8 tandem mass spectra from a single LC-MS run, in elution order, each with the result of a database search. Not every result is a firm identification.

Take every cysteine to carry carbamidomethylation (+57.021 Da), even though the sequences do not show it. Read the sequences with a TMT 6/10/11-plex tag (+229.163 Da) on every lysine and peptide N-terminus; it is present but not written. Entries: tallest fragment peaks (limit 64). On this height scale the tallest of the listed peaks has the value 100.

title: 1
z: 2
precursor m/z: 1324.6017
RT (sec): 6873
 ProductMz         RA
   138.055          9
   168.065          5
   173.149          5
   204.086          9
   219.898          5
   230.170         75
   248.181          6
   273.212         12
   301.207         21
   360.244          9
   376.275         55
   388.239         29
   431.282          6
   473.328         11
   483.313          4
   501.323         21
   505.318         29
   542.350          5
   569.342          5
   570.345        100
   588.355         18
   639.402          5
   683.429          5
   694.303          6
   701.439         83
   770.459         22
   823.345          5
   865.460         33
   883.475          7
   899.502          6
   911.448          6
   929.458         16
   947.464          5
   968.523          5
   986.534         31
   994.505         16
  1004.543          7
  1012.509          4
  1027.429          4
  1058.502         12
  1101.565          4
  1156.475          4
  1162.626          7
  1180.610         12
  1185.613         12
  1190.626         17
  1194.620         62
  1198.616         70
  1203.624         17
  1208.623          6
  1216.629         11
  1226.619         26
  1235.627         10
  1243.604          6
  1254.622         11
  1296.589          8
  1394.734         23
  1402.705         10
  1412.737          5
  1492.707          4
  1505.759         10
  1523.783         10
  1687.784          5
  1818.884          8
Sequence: ASLS(ph)PM(ox)DEPVPDSES(ph)PVEK
Conf.: secure, 98%
Monoisotopic mass: 2647.1783 Da; Mass error: +4.0 ppm; Intensity explained: 63%; Precursor neutral mass: 2647.189 Da
Assigned peaks: 230.170 [cleaved tag]; 273.212 [a1]; 301.207 [b1]; 360.244 [a2]; 376.275 [y1]; 388.239 [b2]; 473.328 [a3]; 483.313 [b3-H2O]; 501.323 [b3]; 505.318 [y2]; 570.345 [b4-H3PO4]; 683.429 [y4-H2O]; 701.439 [y4]; 770.459 [y5-H3PO4]; 899.502 [y6-H3PO4]; 929.458 [b7-H3PO4]; 986.534 [y7-H3PO4]; 1027.429 [b7]; 1058.502 [b8-H3PO4]; 1101.565 [y8-H3PO4]; 1156.475 [b8]; 1198.616 [y9-H3PO4]; 1254.622 [b10-H3PO4]; 1296.589 [y9]; 1394.734 [y11-H3PO4]; 1492.707 [y11]; 1523.783 [y12-H3PO4]

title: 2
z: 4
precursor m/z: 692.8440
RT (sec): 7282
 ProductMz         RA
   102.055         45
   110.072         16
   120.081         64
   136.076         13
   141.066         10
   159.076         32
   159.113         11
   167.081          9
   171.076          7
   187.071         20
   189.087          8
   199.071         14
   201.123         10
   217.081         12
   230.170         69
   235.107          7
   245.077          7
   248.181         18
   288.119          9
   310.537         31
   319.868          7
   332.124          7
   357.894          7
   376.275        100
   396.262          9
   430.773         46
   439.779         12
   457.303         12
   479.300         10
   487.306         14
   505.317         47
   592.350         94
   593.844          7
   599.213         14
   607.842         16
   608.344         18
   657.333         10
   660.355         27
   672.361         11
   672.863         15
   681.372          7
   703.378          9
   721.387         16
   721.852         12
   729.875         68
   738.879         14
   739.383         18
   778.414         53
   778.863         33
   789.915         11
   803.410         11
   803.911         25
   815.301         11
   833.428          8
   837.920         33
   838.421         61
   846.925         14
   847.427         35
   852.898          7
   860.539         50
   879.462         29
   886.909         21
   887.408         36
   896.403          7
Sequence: GFKS(ph)PPCEDFSVTGESEK
Conf.: secure, 99%
Monoisotopic mass: 2767.3384 Da; Mass error: +3.0 ppm; Intensity explained: 70%; Precursor neutral mass: 2767.347 Da
Assigned peaks: 102.055 [Imm-E]; 120.081 [Imm-F]; 141.066 [internal-TG-H2O]; 159.076 [internal-TG]; 187.071 [internal-GE]; 189.087 [internal-ES-CO]; 199.071 [internal-ES-H2O]; 201.123 [internal-VT]; 217.081 [internal-ES]; 230.170 [cleaved tag]; 235.107 [internal-FS]; 245.077 [internal-ED]; 288.119 [internal-TGE]; 376.275 [y1]; 396.262 [b3++]; 430.773 [b4-H3PO4++]; 479.300 [b5-H3PO4++]; 487.306 [y2-H2O]; 505.317 [y2]; 592.350 [y3]; 599.213 [internal-PPCED]; 607.842 [b7-H3PO4++]; 608.344 [b7-H3PO4++ M+1]; 672.361 [b8-H3PO4++]; 672.863 [b8-H3PO4++ M+1]; 703.378 [y4-H2O]; 721.387 [y4]; 729.875 [b9-H3PO4++]; 778.414 [y5]; 778.863 [b9++]; 803.410 [b10-H3PO4++]; 846.925 [b11-H3PO4++]; 860.539 [b4-H3PO4]; 879.462 [y6]; 886.909 [b11-H2O++]; 887.408 [b11-NH3++]

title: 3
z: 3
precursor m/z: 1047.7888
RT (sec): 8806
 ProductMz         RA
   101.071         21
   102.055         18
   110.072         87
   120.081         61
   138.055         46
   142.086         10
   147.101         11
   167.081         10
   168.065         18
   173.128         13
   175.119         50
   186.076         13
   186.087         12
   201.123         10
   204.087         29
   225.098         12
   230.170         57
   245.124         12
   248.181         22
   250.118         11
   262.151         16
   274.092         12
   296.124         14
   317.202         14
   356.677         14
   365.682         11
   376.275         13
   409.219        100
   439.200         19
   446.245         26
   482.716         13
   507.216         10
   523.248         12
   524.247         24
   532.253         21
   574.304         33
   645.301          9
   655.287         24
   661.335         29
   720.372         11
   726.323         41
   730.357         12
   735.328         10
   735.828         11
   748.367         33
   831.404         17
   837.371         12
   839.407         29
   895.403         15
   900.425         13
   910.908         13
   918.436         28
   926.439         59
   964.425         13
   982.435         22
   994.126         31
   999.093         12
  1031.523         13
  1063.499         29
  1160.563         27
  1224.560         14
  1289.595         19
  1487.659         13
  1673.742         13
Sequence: SEQSSM(ox)SIEFGQES(ph)PEHSLAMDFSR
Conf.: secure, 99%
Monoisotopic mass: 3140.3307 Da; Mass error: +4.4 ppm; Intensity explained: 74%; Precursor neutral mass: 3140.345 Da
Assigned peaks: 101.071 [Imm-Q]; 102.055 [Imm-E]; 110.072 [Imm-H]; 120.081 [Imm-F]; 173.128 [internal-SI-CO]; 175.119 [y1]; 186.087 [internal-GQ]; 201.123 [internal-SI]; 225.098 [internal-HS]; 230.170 [cleaved tag]; 245.124 [y2-NH3]; 262.151 [y2]; 317.202 [b1]; 409.219 [y3]; 446.245 [b2]; 507.216 [y4-NH3]; 523.248 [y9-H2O++]; 524.247 [y4]; 532.253 [y9++]; 574.304 [b3]; 645.301 [y11++]; 655.287 [y5]; 661.335 [b4]; 720.372 [a5]; 726.323 [y6]; 730.357 [b5-H2O]; 748.367 [b5]; 831.404 [b6-CH4SO]; 839.407 [y7]; 895.403 [b6]; 918.436 [b7-CH4SO]; 926.439 [y8]; 964.425 [b7-H2O]; 982.435 [b7]; 1031.523 [b8-CH4SO]; 1063.499 [y9]; 1160.563 [b9-CH4SO]; 1224.560 [b9]; 1289.595 [y11]; 1487.659 [y13-H3PO4]

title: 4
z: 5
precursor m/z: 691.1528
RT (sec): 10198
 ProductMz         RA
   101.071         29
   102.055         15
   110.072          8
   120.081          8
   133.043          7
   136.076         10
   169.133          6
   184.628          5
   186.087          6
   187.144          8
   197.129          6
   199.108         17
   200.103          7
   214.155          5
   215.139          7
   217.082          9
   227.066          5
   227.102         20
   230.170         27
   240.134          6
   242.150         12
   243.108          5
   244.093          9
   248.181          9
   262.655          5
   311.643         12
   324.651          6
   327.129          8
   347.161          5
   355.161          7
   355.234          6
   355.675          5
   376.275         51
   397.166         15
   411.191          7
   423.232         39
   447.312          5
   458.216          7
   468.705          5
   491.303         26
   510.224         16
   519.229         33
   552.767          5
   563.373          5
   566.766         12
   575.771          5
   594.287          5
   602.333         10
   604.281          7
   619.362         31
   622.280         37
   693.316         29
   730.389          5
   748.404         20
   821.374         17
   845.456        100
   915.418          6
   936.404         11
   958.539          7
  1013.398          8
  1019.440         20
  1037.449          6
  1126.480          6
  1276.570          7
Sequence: S(ph)PQAQDTLGSLAGGQTGCTIQLLPEQDK
Conf.: probable, 90%
Monoisotopic mass: 3450.7108 Da; Mass error: +4.9 ppm; Intensity explained: 74%; Precursor neutral mass: 3450.728 Da
Assigned peaks: 101.071 [Imm-Q]; 102.055 [Imm-E]; 133.043 [Imm-C(cam)]; 186.087 [internal-GQ]; 187.144 [internal-TL-CO]; 197.129 [internal-TL-H2O]; 199.108 [internal-PE-CO]; 200.103 [internal-QA]; 214.155 [internal-IQ-CO]; 215.139 [internal-TL]; 217.082 [internal-DT]; 227.102 [internal-PE]; 230.170 [cleaved tag]; 242.150 [internal-IQ]; 243.108 [internal-GGQ]; 244.093 [internal-QD]; 355.161 [internal-PEQ]; 355.234 [internal-IQL]; 376.275 [y1]; 397.166 [b1]; 423.232 [y5++]; 491.303 [y2]; 594.287 [a3]; 602.333 [y3-NH3]; 619.362 [y3]; 622.280 [b3]; 693.316 [b4]; 730.389 [y4-H2O]; 748.404 [y4]; 821.374 [b5]; 845.456 [y5]; 936.404 [b6]; 958.539 [y6]; 1019.440 [b7-H2O]; 1037.449 [b7]; 1276.570 [b10-H2O]

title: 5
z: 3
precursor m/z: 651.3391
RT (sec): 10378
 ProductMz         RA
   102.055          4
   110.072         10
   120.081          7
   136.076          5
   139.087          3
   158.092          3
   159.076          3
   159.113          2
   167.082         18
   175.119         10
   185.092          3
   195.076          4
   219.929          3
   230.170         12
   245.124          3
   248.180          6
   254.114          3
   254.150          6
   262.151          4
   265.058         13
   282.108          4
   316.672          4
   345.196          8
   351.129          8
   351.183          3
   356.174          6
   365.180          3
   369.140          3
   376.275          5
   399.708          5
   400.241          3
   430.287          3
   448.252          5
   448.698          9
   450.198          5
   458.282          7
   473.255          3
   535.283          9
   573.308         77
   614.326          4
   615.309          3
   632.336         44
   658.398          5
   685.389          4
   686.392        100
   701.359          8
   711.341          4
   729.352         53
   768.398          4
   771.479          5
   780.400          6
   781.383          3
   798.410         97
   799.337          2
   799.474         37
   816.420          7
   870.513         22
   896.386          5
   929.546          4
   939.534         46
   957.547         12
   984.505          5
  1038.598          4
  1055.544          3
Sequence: DLDLLASVPS(ph)PSSVSR
Conf.: secure, 99%
Monoisotopic mass: 1950.9866 Da; Mass error: +4.5 ppm; Intensity explained: 78%; Precursor neutral mass: 1950.995 Da
Assigned peaks: 158.092 [y1-NH3]; 159.076 [internal-AS]; 167.082 [internal-PS-H2O]; 175.119 [y1]; 185.092 [internal-PS]; 230.170 [cleaved tag]; 245.124 [y2-NH3]; 262.151 [y2]; 265.058 [internal-PS(ph)]; 316.672 [y6++]; 345.196 [b1]; 351.183 [y7-H3PO4++]; 399.708 [y8-H3PO4++]; 430.287 [a2]; 448.252 [y4]; 448.698 [y8++]; 458.282 [b2]; 535.283 [y5]; 573.308 [b3]; 614.326 [y6-H2O]; 615.309 [y6-NH3]; 632.336 [y6]; 658.398 [a4]; 686.392 [b4]; 701.359 [y7-H3PO4]; 771.479 [a5]; 798.410 [y8-H3PO4]; 799.337 [y7]; 799.474 [b5]; 870.513 [b6]; 896.386 [y8]; 929.546 [a7]; 939.534 [b7-H2O]; 957.547 [b7]; 984.505 [y10-H3PO4]; 1038.598 [b8-H2O]; 1055.544 [y11-H3PO4]

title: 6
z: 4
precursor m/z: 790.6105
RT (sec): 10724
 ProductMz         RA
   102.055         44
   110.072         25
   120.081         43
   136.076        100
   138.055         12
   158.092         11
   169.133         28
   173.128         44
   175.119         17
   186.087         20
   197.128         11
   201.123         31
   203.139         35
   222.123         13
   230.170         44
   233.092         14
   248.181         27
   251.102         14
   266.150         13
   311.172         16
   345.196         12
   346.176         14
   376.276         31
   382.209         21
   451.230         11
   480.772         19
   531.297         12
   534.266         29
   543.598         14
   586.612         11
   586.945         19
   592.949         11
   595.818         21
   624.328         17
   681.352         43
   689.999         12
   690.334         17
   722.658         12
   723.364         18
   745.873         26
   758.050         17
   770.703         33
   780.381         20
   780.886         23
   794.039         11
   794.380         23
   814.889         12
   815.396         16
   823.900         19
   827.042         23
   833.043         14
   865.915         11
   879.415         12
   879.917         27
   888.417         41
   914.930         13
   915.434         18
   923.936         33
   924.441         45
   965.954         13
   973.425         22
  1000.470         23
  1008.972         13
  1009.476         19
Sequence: DKEETEGNES(ph)SEATS(ph)PVNAIYSLA
Conf.: uncertain, 45%
Could also be: DKEETEGNES(ph)SEATSPVNAIYS(ph)LA - outside chance, 20%; DKEETEGNESS(ph)EATS(ph)PVNAIYSLA - outside chance, 10%; DKEETEGNES(ph)SEATSPVNAIY(ph)SLA - outside chance, 5%; something unlisted - outside chance, 20%
Precursor neutral mass: 3158.413 Da
Assigned peaks (best match): 102.055 [Imm-E]; 136.076 [Imm-Y]; 203.139 [y2]; 230.170 [cleaved tag]; 311.172 [internal-PVN]; 345.196 [b1]; 382.209 [internal-PVNA]; 480.772 [b4++]; 531.297 [b5++]; 595.818 [b6++]; 624.328 [b7++]; 681.352 [b8++]; 745.873 [b9++]; 780.381 [b10-H3PO4++]; 780.886 [b10-H3PO4++ M+1]; 823.900 [b11-H3PO4++]; 888.417 [b12-H3PO4++]; 923.936 [b13-H3PO4++]; 924.441 [b13-H3PO4++ M+1]

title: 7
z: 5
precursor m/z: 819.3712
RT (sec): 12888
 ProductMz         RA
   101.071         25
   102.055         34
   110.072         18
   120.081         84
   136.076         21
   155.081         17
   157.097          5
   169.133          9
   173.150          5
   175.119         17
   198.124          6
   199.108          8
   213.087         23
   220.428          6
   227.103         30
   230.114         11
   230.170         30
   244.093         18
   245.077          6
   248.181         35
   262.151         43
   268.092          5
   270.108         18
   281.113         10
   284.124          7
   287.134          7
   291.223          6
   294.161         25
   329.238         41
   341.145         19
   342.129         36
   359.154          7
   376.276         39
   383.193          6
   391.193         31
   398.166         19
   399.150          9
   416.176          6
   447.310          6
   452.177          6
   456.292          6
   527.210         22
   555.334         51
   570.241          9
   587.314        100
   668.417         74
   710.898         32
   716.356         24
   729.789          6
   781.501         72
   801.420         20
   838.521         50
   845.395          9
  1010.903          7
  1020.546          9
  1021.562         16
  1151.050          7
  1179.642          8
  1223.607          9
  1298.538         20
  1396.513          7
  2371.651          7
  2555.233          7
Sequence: VPELLGPEDQLVLGPDQPEDEVGES(ph)S(ph)EEEPVESR
Conf.: probable, 90%
Monoisotopic mass: 4091.8228 Da; Mass error: -0.8 ppm; Intensity explained: 66%; Precursor neutral mass: 4091.820 Da
Assigned peaks: 101.071 [Imm-Q]; 102.055 [Imm-E]; 155.081 [internal-GP]; 157.097 [internal-VG]; 175.119 [y1]; 199.108 [internal-PE-CO]; 213.087 [internal-PD]; 227.103 [internal-PE]; 230.170 [cleaved tag]; 244.093 [internal-DQ]; 245.077 [internal-ED]; 262.151 [y2]; 270.108 [internal-GPD]; 284.124 [internal-GPE]; 294.161 [y5++]; 329.238 [b1]; 341.145 [internal-PDQ]; 342.129 [internal-PED]; 383.193 [internal-LGPD]; 391.193 [y3]; 398.166 [internal-GPDQ]; 399.150 [internal-GPED]; 555.334 [b3]; 570.241 [internal-PEDEV]; 587.314 [y5]; 668.417 [b4]; 716.356 [y6]; 781.501 [b5]; 838.521 [b6]; 845.395 [y7]; 1179.642 [b9]; 1396.513 [y12-H3PO4]

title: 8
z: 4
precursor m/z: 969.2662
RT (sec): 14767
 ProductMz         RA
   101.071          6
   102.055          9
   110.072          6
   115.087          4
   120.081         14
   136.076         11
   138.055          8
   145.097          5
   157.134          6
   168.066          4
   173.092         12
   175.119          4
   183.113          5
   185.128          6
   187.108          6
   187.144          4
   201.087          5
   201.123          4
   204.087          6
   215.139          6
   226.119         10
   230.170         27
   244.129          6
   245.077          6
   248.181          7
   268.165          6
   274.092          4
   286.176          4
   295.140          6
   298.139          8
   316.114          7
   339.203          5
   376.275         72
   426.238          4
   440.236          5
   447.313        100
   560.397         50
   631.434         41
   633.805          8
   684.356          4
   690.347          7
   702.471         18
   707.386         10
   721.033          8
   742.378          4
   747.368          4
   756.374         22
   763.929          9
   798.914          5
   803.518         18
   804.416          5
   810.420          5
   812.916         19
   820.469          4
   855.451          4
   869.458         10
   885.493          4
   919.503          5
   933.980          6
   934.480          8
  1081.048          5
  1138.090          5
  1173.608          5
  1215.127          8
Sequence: RLS(ph)NVSSSGSINLLES(ph)PQLATLAEDVTAALAK
Conf.: outside chance, 25%
Could also be: RLSNVSSSGS(ph)INLLES(ph)PQLATLAEDVTAALAK - outside chance, 15%; RLSNVSSS(ph)GSINLLES(ph)PQLATLAEDVTAALAK - outside chance, 15%; RLSNVSS(ph)SGSINLLES(ph)PQLATLAEDVTAALAK - outside chance, 15%; something unlisted - outside chance, 30%
Precursor neutral mass: 3873.036 Da
Assigned peaks (best match): 101.071 [Imm-Q]; 102.055 [Imm-E]; 145.097 [internal-AT-CO]; 157.134 [internal-LA-CO]; 173.092 [internal-AT]; 183.113 [internal-SI-H2O]; 185.128 [internal-LA]; 187.108 [internal-VS]; 187.144 [internal-TL-CO]; 201.087 [internal-AE]; 201.123 [internal-SI]; 215.139 [internal-TL]; 226.119 [internal-PQ]; 230.170 [cleaved tag]; 244.129 [internal-TAA]; 245.077 [internal-ED]; 268.165 [internal-LAT-H2O]; 286.176 [internal-LAT]; 316.114 [internal-AED]; 339.203 [internal-PQL]; 376.275 [y1]; 440.236 [b5++]; 447.313 [y2]; 560.397 [y3]; 631.434 [y4]; 633.805 [b10-H2O++]; 690.347 [b11-H2O++]; 702.471 [y5]; 707.386 [b12-H3PO4++]; 747.368 [b12-H2O++]; 756.374 [b12++]; 763.929 [b13-H3PO4++]; 803.518 [y6]; 812.916 [b13++]; 820.469 [b14-H3PO4++]; 869.458 [b14++]; 933.980 [b15++]; 934.480 [b15++ M+1]; 1081.048 [b18-H3PO4++]

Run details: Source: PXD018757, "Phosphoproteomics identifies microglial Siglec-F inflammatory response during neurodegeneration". The sample originates from Mus musculus. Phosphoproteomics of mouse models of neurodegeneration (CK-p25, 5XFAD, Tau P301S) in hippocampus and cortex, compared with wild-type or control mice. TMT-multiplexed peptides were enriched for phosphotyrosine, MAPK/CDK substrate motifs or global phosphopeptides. The sample: method: TMT labelled, phosphopeptide enrichment, LC-MS/MS. The proteins had been digested by trypsin. Fragmentation technique: HCD.